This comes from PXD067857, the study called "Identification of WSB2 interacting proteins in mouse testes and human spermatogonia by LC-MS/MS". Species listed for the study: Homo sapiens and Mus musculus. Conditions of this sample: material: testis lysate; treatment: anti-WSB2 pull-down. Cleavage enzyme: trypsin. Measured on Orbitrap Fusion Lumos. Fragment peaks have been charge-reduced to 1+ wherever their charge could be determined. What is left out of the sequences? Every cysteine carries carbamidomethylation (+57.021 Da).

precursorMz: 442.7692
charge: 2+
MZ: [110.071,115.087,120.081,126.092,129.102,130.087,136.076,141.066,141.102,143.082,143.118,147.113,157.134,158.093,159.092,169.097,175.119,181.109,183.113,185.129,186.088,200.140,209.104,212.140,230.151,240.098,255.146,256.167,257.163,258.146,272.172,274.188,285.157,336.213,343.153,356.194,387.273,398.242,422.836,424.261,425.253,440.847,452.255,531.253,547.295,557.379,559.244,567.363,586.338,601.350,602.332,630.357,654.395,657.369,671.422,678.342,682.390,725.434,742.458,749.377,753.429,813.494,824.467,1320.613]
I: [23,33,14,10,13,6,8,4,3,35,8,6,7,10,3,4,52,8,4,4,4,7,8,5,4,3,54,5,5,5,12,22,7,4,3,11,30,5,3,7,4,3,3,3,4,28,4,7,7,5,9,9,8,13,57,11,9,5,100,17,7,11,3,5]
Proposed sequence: AAANK[Acetyl]LVR (90%)
Modified residues: acetylation on K5; Elemental formula: C38H69N13O11; Theoretical neutral mass: 883.5240 Da; Intensity explained: 56%; Cleavages seen: 7 of 7; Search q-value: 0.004; Neutral mass: 883.524 Da; Order not fixed by the main ion series: none
Assigned peaks:
| m/z | ion |
|---|---|
| 175.119 | y(1) +R |
| 274.188 | y(2) +V |
| 387.273 | y(3) +L |
| 557.379 | y(4) +K[Acetyl] |
| 671.422 | y(5) +N |
| 336.213 | y(5)++ |
| 742.458 | y(6) +A |
| 813.494 | y(7) +A |
| 143.082 | b(2) +AA |
| 158.093 | y(1)-NH3 |
| 257.163 | y(2)-NH3 |
| 654.395 | y(5)-NH3 |
| 725.434 | y(6)-NH3 |
| 115.087 | a(2) |
| 186.088 | internal AN |
| 285.157 | internal NK[Acetyl] |
| 356.194 | internal ANK[Acetyl] |
| 398.242 | internal NK[Acetyl]L |
| 126.092 | K(ac)-NH3 immonium |
| 143.118 | K(ac) immonium |